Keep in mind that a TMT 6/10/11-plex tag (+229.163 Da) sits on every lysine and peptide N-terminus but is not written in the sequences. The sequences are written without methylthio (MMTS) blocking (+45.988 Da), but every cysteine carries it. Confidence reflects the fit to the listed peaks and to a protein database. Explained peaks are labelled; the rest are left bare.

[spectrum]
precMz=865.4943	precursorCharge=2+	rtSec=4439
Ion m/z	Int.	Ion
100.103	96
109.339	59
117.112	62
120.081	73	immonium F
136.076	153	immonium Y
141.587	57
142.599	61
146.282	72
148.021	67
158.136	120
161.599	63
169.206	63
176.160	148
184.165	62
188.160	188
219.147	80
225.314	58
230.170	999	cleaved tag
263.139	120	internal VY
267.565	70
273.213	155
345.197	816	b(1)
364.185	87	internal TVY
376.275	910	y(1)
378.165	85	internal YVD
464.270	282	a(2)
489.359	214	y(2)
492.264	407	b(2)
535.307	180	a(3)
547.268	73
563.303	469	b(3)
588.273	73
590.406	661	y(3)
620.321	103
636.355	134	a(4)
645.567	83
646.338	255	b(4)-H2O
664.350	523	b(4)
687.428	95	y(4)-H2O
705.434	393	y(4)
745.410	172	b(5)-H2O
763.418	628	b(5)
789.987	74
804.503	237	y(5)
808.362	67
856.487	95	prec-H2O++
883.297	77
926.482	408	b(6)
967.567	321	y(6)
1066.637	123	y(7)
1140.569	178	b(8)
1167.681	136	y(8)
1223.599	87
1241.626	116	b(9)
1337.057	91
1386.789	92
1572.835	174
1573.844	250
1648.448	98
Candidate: DFATVYVDTIK, 99%
Modifications: only the fixed ones | Theoretical neutral mass: 1728.9704 Da | Matched intensity: 77% | Cleavages seen: 10 of 10 | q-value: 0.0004 | Neutral mass: 1728.974 Da | Residues whose order the peaks leave open: none

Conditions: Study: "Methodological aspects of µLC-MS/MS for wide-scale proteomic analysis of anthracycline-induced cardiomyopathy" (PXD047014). The material is from Oryctolagus cuniculus. The digest was prepared with trypsin. Acquired on Q Exactive with HCD.